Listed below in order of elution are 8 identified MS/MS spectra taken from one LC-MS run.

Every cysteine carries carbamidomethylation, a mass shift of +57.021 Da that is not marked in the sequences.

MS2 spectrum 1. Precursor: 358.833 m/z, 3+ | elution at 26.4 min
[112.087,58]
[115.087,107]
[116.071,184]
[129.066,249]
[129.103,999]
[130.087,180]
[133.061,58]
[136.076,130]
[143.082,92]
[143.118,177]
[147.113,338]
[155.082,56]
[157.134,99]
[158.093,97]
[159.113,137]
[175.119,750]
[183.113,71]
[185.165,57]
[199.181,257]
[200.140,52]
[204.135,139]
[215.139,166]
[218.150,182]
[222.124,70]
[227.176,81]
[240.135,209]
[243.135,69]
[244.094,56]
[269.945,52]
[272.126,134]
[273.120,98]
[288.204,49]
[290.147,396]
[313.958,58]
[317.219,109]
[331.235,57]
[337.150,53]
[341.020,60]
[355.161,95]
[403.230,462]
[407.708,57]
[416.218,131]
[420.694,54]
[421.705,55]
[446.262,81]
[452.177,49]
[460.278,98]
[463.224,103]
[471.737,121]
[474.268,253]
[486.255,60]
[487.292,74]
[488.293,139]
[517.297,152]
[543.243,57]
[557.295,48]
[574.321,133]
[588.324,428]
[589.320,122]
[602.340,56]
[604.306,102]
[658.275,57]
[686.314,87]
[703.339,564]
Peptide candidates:
- GLVM[+15.9949]DHACR (prob. 90%)
PTMs: oxidation on M4 | Matched intensity: 14% | Bond coverage: 3 of 8 | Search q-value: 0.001
Peak assignments:
- immonium R-NH3, 112.087
- a2, 143.118
- y1-NH3, 158.093
- y1, 175.119
- y4 2+, 272.126
- y4, 543.243
- y5, 658.275

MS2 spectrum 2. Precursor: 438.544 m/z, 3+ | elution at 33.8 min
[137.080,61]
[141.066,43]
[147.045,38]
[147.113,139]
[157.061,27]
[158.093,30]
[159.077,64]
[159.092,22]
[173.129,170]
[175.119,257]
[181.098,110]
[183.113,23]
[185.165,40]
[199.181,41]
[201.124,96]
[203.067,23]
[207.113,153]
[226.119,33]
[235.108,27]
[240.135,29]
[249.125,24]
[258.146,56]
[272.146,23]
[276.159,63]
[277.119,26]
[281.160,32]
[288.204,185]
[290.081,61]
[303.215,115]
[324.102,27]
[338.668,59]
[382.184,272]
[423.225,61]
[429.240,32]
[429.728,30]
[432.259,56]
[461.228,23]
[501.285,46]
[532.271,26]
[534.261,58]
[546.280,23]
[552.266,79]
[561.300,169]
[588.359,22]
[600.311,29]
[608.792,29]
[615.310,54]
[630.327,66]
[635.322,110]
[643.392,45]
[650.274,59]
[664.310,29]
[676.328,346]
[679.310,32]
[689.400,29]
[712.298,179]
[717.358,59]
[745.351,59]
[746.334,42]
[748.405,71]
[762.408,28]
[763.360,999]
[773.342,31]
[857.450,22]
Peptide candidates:
- GTSFNKM[+15.9949]EDLR (prob. 90%)
PTMs: oxidation on M7 | Matched intensity: 16% | Bond coverage: 6 of 10 | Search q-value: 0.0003
Peak assignments:
- b2-H2O, 141.066
- y1-NH3, 158.093
- b2, 159.077
- y1, 175.119
- y2, 288.204
- y7 2+, 461.228
- y4, 532.271
- y5-CH4SO, 615.310
- b6, 635.322
- y5, 679.310
- y7-CH4SO, 857.450

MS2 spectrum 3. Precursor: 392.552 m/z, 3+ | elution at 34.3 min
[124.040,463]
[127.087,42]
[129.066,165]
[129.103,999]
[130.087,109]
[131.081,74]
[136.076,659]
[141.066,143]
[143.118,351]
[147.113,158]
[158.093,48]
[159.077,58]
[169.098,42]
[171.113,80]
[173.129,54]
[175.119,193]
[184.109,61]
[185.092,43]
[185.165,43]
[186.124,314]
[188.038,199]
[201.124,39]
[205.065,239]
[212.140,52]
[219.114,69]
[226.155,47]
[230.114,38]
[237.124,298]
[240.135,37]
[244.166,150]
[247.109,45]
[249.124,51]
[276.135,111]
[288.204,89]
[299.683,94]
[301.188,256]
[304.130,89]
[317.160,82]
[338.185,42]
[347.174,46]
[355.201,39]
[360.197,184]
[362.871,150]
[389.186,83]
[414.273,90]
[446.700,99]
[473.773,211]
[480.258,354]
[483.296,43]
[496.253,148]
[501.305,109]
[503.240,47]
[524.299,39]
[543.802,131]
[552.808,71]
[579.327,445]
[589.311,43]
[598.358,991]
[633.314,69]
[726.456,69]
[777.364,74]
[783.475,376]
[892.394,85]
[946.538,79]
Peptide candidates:
- AGTYGKPSIGPK (prob. 99%)
PTMs: none | Matched intensity: 48% | Bond coverage: 11 of 11 | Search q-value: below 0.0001
Peak assignments:
- b2, 129.066
- y1-H2O, 129.103
- y1-NH3, 130.087
- immonium Y, 136.076
- y1, 147.113
- y2-H2O, 226.155
- b3, 230.114
- y2, 244.166
- y6 2+, 299.683
- y3, 301.188
- internal PSIG, 355.201
- y4, 414.273
- y9 2+, 473.773
- y5-H2O, 483.296
- y5, 501.305
- y10 2+, 524.299
- y11-H2O 2+, 543.802
- y11 2+, 552.808
- y6, 598.358
- y7, 726.456
- y8, 783.475
- y9, 946.538

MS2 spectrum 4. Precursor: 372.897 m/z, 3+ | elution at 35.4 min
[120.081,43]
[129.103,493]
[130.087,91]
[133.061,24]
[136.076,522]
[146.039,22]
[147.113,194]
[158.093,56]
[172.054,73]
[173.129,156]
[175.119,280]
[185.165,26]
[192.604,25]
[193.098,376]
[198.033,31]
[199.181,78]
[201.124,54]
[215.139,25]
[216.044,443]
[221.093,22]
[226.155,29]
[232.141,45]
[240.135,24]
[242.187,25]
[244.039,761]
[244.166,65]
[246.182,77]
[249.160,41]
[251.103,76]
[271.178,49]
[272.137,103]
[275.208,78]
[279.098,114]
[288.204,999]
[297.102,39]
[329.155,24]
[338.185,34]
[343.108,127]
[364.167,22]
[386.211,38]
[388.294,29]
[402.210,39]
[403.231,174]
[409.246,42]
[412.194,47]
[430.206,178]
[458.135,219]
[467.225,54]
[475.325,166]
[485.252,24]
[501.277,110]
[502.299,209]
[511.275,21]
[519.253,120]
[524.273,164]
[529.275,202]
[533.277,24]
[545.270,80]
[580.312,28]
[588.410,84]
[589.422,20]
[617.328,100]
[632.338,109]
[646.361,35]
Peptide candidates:
- RDGTVISLKK (prob. 90%)
PTMs: none | Matched intensity: 23% | Bond coverage: 8 of 9 | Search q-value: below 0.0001
Peak assignments:
- y1-H2O, 129.103
- y1-NH3, 130.087
- y1, 147.113
- b2, 272.137
- y2, 275.208
- b3, 329.155
- y3, 388.294
- a4, 402.210
- b4-H2O, 412.194
- b4, 430.206
- y4, 475.325
- a5, 501.277
- b5, 529.275
- y5, 588.410

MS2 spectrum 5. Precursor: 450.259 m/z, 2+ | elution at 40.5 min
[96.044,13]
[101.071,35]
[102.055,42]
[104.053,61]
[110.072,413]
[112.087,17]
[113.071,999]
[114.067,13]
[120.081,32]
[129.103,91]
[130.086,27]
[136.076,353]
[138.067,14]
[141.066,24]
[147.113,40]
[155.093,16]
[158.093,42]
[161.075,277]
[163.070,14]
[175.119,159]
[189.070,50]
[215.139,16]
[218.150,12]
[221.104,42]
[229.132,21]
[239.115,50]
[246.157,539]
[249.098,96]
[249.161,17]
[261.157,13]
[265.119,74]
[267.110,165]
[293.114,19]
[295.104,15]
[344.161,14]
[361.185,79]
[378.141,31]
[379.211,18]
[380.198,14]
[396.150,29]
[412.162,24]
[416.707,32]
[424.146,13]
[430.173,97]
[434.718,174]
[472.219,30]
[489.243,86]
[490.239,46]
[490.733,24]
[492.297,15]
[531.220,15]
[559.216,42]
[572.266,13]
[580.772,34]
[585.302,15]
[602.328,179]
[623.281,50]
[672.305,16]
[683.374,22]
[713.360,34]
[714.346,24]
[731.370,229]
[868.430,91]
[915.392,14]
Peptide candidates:
- HQLIFNK (prob. 90%)
PTMs: none | Matched intensity: 15% | Bond coverage: 4 of 6 | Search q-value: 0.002
Peak assignments:
- immonium Q, 101.071
- immonium H, 110.072
- immonium F, 120.081
- y1-H2O, 129.103
- y1-NH3, 130.086
- y1, 147.113
- b2-NH3, 249.098
- y2, 261.157
- b3, 379.211
- b4, 492.297
Another precursor seems to contribute: GMYEHELQDAR [z=3] - y1 175.119, b2 189.070, y2 246.157, y3 361.185, y4 489.243, y5 602.328, y6 731.370, y7 868.430

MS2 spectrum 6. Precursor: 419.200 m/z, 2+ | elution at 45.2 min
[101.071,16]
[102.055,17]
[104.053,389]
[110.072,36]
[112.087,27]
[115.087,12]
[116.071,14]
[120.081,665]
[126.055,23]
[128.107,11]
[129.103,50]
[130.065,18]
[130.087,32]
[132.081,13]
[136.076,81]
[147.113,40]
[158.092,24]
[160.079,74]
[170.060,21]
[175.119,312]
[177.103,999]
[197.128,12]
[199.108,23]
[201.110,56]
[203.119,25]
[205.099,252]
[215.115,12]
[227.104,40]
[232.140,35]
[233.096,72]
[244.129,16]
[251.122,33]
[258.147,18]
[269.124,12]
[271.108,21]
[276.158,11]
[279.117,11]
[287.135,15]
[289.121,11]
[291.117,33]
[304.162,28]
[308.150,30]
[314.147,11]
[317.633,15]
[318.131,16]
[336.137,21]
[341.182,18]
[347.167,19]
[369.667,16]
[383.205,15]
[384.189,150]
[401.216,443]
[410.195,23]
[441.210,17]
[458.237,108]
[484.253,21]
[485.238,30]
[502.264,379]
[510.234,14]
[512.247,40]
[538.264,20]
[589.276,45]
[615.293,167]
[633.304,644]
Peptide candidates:
- GFMTPER (prob. 99%)
PTMs: none | Matched intensity: 83% | Bond coverage: 5 of 6 | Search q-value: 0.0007
Peak assignments:
- immonium E, 102.055
- immonium M, 104.053
- immonium R-NH3, 112.087
- immonium F, 120.081
- y1-NH3, 158.092
- y1, 175.119
- a2, 177.103
- internal TP, 199.108
- b2, 205.099
- internal PE, 227.104
- internal MT, 233.096
- internal FM-CO, 251.122
- internal FM, 279.117
- y2-NH3, 287.135
- y2, 304.162
- y5-H2O 2+, 308.150
- b3-H2O, 318.131
- b3, 336.137
- y3-H2O, 383.205
- y3-NH3, 384.189
- y3, 401.216
- prec-H2O 2+, 410.195
- y4-H2O, 484.253
- y4-NH3, 485.238
- y4, 502.264
- y5-H2O, 615.293
- y5, 633.304

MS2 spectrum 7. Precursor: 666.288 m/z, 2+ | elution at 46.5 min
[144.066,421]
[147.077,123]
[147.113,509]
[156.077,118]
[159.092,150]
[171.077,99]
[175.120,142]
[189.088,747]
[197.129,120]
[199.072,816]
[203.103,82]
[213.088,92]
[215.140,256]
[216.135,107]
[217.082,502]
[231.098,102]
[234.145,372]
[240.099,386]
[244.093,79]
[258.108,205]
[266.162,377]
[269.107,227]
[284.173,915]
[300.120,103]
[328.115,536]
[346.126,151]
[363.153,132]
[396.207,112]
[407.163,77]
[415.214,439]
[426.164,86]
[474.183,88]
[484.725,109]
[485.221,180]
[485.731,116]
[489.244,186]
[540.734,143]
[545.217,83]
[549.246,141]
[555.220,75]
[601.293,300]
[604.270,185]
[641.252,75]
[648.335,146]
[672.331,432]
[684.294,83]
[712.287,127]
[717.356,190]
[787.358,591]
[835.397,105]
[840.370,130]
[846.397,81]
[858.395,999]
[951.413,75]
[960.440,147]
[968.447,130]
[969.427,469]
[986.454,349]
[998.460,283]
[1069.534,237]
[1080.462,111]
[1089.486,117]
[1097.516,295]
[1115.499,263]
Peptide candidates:
- DTEQADAWMHK (prob. 99%)
PTMs: none | Matched intensity: 66% | Bond coverage: 9 of 10 | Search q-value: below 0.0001
Peak assignments:
- y1, 147.113
- immonium W, 159.092
- a2, 189.088
- b2-H2O, 199.072
- internal TE-CO, 203.103
- internal TE-H2O, 213.088
- b2, 217.082
- internal TE, 231.098
- internal EQ-H2O, 240.099
- internal EQ, 258.108
- y2-H2O, 266.162
- internal MH, 269.107
- y2, 284.173
- b3-H2O, 328.115
- b3, 346.126
- y3, 415.214
- b4, 474.183
- y8-H2O 2+, 484.725
- y8-NH3 2+, 485.221
- b5, 545.217
- y9-H2O 2+, 549.246
- y4, 601.293
- y5, 672.331
- y6, 787.358
- y7, 858.395
- y8-H2O, 968.447
- y8-NH3, 969.427
- y8, 986.454
- y9, 1115.499
Another precursor seems to contribute: ELENELDGEQR [z=2] - y1 175.120, y4 489.244, y5 604.270, y6 717.356, y7 846.397, y8 960.440, y9 1089.486

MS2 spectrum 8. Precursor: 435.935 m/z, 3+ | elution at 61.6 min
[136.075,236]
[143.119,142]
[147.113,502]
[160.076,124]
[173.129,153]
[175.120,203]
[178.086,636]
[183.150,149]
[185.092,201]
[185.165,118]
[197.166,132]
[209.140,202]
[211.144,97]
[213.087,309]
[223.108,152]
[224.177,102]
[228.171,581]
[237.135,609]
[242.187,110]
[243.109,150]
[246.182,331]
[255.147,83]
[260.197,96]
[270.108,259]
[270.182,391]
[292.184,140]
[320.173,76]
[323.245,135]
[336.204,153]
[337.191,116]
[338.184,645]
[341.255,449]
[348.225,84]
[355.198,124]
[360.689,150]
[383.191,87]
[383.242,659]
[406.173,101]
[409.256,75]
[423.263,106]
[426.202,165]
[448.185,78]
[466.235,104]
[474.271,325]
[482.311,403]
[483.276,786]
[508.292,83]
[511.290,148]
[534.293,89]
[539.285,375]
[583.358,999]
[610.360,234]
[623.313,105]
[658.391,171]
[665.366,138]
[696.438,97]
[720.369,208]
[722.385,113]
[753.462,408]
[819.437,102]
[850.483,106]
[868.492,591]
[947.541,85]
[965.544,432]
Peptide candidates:
- VKIPDGLTVHVK (prob. 99%)
PTMs: none | Matched intensity: 65% | Bond coverage: 10 of 11 | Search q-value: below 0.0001
Peak assignments:
- y1, 147.113
- internal PD-CO, 185.092
- internal VH-CO, 209.140
- b2-NH3, 211.144
- internal PD, 213.087
- b2, 228.171
- internal VH, 237.135
- internal KI, 242.187
- y2, 246.182
- internal PDG, 270.108
- y5 2+, 292.184
- internal TVH-H2O, 320.173
- b3-H2O, 323.245
- internal VHV, 336.204
- internal TVH, 338.184
- b3, 341.255
- internal IPDG, 383.191
- y3, 383.242
- y9-H2O 2+, 474.271
- y4, 482.311
- y9 2+, 483.276
- y5, 583.358
- b6, 610.360
- y6, 696.438
- y7, 753.462
- y8-H2O, 850.483
- y8, 868.492
- y9-H2O, 947.541
- y9, 965.544

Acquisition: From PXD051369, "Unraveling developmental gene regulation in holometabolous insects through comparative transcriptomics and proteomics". The sample was taken from Bombyx mori. Peptides were generated by digestion with trypsin. Peptides were fragmented with HCD and the spectra were recorded on Orbitrap Exploris 480.